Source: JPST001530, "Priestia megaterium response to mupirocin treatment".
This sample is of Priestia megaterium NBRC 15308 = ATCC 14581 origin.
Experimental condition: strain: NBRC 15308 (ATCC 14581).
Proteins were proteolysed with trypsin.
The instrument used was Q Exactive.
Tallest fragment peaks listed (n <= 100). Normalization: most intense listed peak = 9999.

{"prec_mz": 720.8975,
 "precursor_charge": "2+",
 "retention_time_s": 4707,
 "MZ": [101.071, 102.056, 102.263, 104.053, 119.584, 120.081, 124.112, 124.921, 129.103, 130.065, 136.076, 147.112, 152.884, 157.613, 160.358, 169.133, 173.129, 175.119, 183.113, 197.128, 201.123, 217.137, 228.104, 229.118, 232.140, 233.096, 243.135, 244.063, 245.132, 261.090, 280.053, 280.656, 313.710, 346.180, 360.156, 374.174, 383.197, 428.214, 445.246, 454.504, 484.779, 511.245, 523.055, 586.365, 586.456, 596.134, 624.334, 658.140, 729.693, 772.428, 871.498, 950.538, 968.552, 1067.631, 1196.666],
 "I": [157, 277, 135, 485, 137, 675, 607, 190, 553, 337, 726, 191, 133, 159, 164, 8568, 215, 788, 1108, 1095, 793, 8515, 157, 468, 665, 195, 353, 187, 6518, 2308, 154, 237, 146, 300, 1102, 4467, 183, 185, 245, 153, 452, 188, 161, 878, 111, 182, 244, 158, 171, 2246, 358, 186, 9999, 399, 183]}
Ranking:
1. IMEVPVGEQLIGR (prob. 0.99)
PTMs: none | Elemental formula: C63H109N17O19S | Theoretical neutral mass: 1439.7806 Da | Mass error: -0.1 ppm | Cleavages seen: 8 of 12 | Protein: ATP synthase subunit alpha (atpA, A0A0B6AST7) | Position in protein: 94-106 | Species: Priestia megaterium | Measured neutral mass: 1439.780 Da | Residues the ladder does not order: I1-M2, G7-E8, Q9-I11
Fragment matches:
101.071  immonium Q
102.056  immonium E
104.053  immonium M
169.133  VP-CO internal
175.119  y1
197.128  VP internal
201.123  EV-CO internal
217.137  a2
229.118  EV internal
232.140  y2
233.096  ME-CO internal
245.132  b2
261.090  ME internal
346.180  a3
360.156  MEV internal
374.174  b3
428.214  GEQL internal
484.779  y9++
586.365  y5
624.334  PVGEQL internal
772.428  y7
871.498  y8
950.538  y9-H2O
968.552  y9
1196.666  y11